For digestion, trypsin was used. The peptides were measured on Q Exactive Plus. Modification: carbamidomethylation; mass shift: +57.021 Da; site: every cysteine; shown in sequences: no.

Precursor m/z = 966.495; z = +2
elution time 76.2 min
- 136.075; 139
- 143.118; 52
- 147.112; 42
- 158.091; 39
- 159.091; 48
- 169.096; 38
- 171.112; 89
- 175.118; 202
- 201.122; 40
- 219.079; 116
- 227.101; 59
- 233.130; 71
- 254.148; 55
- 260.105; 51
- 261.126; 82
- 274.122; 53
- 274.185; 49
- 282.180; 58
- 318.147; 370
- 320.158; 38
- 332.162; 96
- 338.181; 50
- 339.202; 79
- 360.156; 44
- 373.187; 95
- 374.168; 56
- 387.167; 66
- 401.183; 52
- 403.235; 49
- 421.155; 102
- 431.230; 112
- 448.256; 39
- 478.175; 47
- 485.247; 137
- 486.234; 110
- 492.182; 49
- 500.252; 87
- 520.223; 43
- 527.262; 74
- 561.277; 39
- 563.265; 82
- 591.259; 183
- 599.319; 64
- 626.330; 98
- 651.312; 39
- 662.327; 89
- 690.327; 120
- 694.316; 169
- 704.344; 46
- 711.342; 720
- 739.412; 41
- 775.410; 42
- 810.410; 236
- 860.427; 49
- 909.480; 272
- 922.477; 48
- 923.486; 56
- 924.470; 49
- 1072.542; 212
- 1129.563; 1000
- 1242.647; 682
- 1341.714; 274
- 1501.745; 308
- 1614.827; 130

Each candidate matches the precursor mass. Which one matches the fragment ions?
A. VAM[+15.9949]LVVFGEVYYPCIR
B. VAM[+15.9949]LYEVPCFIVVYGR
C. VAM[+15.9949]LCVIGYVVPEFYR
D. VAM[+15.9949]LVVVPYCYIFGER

C fits best.

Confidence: secure
What each peak is: {"y1": 175.118, "y2": 338.181, "y3": 485.247, "y5": 711.342, "y6": 810.410, "y7": 909.480, "y8": 1072.542, "y9": 1129.563, "y10": 1242.647, "y11": 1341.714, "y12": 1501.745, "y13": 1614.827, "b2": 171.112, "b3": 318.147, "b4": 431.230, "b5": 591.259, "b6": 690.327, "b8": 860.427, "y1-NH3": 158.091, "y5-NH3": 694.316, "b3-CH4SO": 254.148, "b5-CH4SO": 527.262, "b6-CH4SO": 626.330, "b7-CH4SO": 739.412, "a2": 143.118, "a4": 403.235, "a5": 563.265, "internal AM[+15.9949]": 219.079, "internal PE": 227.101, "internal M[+15.9949]L-CO": 233.130, "internal CV": 260.105, "internal M[+15.9949]L": 261.126, "internal LC": 274.122, "internal GYV": 320.158, "internal AM[+15.9949]L": 332.162, "internal LCV": 373.187, "internal PEF": 374.168, "internal M[+15.9949]LC": 421.155, "internal M[+15.9949]LCV": 520.223, "Y immonium": 136.075}